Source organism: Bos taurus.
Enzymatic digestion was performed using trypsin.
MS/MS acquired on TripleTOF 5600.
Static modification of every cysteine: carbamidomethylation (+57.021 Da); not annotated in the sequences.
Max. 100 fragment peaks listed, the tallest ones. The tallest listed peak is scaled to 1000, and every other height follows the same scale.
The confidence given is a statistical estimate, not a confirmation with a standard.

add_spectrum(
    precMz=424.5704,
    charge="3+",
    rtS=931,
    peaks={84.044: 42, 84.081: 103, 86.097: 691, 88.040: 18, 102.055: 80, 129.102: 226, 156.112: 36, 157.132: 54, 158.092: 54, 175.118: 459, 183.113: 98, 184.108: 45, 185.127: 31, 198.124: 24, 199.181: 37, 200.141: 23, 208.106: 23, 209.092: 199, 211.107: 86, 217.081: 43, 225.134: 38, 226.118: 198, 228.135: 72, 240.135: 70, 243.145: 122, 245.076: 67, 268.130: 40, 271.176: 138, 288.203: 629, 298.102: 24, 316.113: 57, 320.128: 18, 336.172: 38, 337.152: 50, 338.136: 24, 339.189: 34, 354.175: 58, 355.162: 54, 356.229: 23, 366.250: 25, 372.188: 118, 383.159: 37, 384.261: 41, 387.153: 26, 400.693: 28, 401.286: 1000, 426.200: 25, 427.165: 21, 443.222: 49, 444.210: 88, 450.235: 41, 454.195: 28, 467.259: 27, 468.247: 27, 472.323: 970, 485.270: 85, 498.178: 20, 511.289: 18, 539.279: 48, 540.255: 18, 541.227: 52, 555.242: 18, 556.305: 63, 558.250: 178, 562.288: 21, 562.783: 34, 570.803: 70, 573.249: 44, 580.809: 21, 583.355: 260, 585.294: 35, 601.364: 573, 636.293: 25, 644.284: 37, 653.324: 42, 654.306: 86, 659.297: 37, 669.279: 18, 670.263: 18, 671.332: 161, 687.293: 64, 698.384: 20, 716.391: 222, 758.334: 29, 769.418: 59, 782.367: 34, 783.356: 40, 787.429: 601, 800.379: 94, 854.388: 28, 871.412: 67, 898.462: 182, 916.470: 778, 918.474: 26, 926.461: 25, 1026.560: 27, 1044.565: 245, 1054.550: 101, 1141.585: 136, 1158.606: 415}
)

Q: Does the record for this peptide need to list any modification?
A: None.

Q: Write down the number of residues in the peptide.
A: It has 11 residues.

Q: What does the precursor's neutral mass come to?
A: Applying (m/z − 1.00728) × 3 yields 1270.689 Da.

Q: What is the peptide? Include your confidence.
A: LNKEADEALLR (99%)

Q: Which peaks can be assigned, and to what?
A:
- imm(E-H2O), 84.044
- imm(K-NH3), 84.081
- imm(L/I), 86.097
- imm(D), 88.040
- imm(E), 102.055
- int(AL-CO), 157.132
- y1-NH3, 158.092
- y1, 175.118
- int(AL), 185.127
- a2, 200.141
- b2-NH3, 211.107
- int(DE-CO), 217.081
- b2, 228.135
- int(NK), 243.145
- int(DE), 245.076
- y2-NH3, 271.176
- y2, 288.203
- int(EAD-H2O), 298.102
- int(EAD), 316.113
- b6^2, 336.172
- int(NKE-H2O), 354.175
- b3, 356.229
- int(NKE), 372.188
- y3-NH3, 384.261
- int(ADEA), 387.153
- b7^2, 400.693
- y3, 401.286
- int(NKEA), 443.222
- int(KEAD), 444.210
- b4-H2O, 467.259
- b4-NH3, 468.247
- y4, 472.323
- b4, 485.270
- b5-NH3, 539.279
- b5, 556.305
- y10-H2O^2, 570.803
- y5-H2O, 583.355
- y5, 601.364
- b6-H2O, 653.324
- b6-NH3, 654.306
- b6, 671.332
- y6-H2O, 698.384
- y6, 716.391
- y7-H2O, 769.418
- b7-H2O, 782.367
- b7-NH3, 783.356
- y7, 787.429
- b7, 800.379
- b8-NH3, 854.388
- b8, 871.412
- y8-H2O, 898.462
- y8, 916.470
- y9-H2O, 1026.560
- y9, 1044.565
- y10-NH3, 1141.585
- y10, 1158.606

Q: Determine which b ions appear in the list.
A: b2, b3, b4, b5, b6, b7 and b8.

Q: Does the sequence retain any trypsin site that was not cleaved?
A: Missed cleavage count: 1; located after K3.